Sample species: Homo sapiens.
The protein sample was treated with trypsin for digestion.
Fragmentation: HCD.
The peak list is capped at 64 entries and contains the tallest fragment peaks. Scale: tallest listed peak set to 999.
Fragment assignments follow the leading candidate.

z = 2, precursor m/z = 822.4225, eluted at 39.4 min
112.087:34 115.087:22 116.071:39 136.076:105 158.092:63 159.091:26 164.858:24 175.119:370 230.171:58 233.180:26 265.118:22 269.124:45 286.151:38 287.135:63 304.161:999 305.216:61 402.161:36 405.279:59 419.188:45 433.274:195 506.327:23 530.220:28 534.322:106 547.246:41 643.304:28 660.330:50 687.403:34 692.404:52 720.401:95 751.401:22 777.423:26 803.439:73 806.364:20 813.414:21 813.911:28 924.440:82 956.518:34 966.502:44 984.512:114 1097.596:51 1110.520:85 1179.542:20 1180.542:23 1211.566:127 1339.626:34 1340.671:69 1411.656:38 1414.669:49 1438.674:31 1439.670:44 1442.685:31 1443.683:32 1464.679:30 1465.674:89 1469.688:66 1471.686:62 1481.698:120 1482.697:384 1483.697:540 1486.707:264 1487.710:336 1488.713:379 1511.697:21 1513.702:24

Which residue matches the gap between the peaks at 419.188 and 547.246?
The separation is 128.058, consistent with glutamine (Q) at residue mass 128.059.

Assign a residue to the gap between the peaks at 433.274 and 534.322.
Subtraction gives 101.048, which matches the residue mass of threonine (T) (101.048).

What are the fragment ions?
175.12 y1 +R, 304.16 y2 +E, 419.19 y3 +D, 547.25 y4 +Q, 660.33 y5 +L, 924.44 y7 +TY, 1110.52 y8 +W, 1211.57 y9 +T, 433.27 b1 +[TMTpro]-Q, 534.32 b2 +T, 720.40 b3 +W, 984.51 b5 +TY, 1097.60 b6 +L, 1340.67 b8 +QD, 158.09 y1-NH3, 286.15 y2-H2O, 287.14 y2-NH3, 402.16 y3-NH3, 530.22 y4-NH3, 643.30 y5-NH3, 806.36 y6-NH3, 803.44 b4-H2O, 966.50 b5-H2O, 405.28 a1, 506.33 a2, 692.40 a3, 956.52 a5, 813.41 precursor-H2O^2, 813.91 precursor-NH3^2, 265.12 internal-TY, 112.09 imm(R-NH3), 136.08 imm(Y), 159.09 imm(W), 305.22 whole tag

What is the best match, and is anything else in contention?
[TMTpro]-QTWTYLQDER
Posterior probability: 0.99

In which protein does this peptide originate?
Lanosterol synthase (LSS, P48449), residues 34 to 43.

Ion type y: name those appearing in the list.
y1, y2, y3, y4, y5, y7, y8 and y9.

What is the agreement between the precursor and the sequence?
The error is +1.7 ppm, given a calculated m/z of 822.4211.